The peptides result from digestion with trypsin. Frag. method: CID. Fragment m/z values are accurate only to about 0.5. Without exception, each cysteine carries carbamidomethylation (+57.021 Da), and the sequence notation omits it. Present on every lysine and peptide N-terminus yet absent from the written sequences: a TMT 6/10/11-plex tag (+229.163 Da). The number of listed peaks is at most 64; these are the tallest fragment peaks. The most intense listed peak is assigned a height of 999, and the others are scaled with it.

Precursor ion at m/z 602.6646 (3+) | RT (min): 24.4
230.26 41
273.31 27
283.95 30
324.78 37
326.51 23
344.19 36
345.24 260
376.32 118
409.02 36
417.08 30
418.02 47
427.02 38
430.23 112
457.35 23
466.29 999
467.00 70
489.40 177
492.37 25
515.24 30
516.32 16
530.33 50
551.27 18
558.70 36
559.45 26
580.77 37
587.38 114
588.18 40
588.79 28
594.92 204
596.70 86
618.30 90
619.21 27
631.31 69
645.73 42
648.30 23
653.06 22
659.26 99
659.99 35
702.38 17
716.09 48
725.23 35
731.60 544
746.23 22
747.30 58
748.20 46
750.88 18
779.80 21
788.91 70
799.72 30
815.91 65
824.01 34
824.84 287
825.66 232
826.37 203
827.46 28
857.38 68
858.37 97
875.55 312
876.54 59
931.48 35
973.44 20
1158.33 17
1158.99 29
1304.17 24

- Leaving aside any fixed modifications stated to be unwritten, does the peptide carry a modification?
  Nope.

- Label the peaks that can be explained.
  y1 +K 376.32, y2 +I 489.40, y3 +E 618.30, y5 +QE 875.55, y10++ 731.60, b1 +D 345.24, b2 +F 492.37, b3++ +R 324.78, b6 +PAD 931.48, b6++ 466.29, b7++ +Q 530.33, b8++ +E 594.92, b9++ +E 659.26, b10++ +I 716.09, precursor-H2O+++ 596.70, y3 iso1 619.21, y5 iso1 876.54

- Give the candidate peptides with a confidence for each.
  DFRPADQEEIK, 99%

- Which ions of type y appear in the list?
  y1, y2, y3, y5 and y10.

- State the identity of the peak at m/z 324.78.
  m/z 324.78 is b3++: the first 3 residues (DFR), charge 2+.